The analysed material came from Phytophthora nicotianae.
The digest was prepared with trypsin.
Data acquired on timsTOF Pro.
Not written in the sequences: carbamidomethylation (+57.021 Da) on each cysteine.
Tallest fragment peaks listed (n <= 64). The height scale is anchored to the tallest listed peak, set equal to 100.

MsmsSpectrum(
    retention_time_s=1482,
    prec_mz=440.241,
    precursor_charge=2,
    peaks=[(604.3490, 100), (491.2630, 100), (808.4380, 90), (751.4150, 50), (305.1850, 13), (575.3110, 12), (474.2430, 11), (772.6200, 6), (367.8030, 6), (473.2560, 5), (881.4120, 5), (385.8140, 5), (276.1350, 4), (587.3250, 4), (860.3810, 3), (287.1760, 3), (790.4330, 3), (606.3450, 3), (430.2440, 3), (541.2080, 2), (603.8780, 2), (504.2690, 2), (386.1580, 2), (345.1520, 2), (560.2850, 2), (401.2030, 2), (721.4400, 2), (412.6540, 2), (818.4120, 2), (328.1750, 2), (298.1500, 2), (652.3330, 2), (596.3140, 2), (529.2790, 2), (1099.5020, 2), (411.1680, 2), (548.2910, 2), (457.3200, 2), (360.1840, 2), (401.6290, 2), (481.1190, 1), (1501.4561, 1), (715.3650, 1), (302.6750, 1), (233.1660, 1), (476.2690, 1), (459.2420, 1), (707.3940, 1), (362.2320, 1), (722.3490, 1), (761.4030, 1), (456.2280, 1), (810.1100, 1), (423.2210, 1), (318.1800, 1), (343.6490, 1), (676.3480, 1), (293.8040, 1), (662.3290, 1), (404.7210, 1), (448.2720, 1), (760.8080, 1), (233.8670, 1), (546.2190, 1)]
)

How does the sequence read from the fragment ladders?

Since the precursor at m/z 440.241 has charge 2+, its neutral mass is 878.467 Da.

The y ladder begins at 19.018 (water plus a proton) and is read from the C-terminus:
y? 305.1850: +286.1672 = an unassigned stretch
y? 491.2630: +186.0780 = W
y? 604.3490: +113.0860 = L/I
y? 751.4150: +147.0660 = F
y? 808.4380: +57.0230 = G
The whole peptide (MH+) lies 71.04 above the last y ion, matching A

b ions: N-terminus first, starting mass one proton (1.007):
b? 276.1350: +275.1277 = possibly F + Q, or K + M(+15.99) (order not shown)
b? 676.3480: +400.2130 = an unassigned stretch
Subtract the last b ion from the whole peptide (MH+, less water): 185.12 = possibly G + K (order not shown)

Between the cleavages of b 676.3480 and y 305.1850, by the precursor mass: 101.05 = T

These singly charged ions give only part of the sequence: AGFLWT(185.12 Da). Any L could be I.

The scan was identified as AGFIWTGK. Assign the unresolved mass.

Gap 185.12 -> GK (185.116)
Total: 878.465 Da calculated, 878.467 Da from the precursor.

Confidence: very strong
Explained peaks:
276.1350: b3
287.1760: y3-H2O
302.6750: y5++
305.1850: y3
318.1800: internal GFI
404.7210: y7++
473.2560: y4-H2O
491.2630: y4
548.2910: internal FIWT
587.3250: y5-NH3
604.3490: y5
676.3480: b6
715.3650: b7-H2O
751.4150: y6
790.4330: y7-H2O
808.4380: y7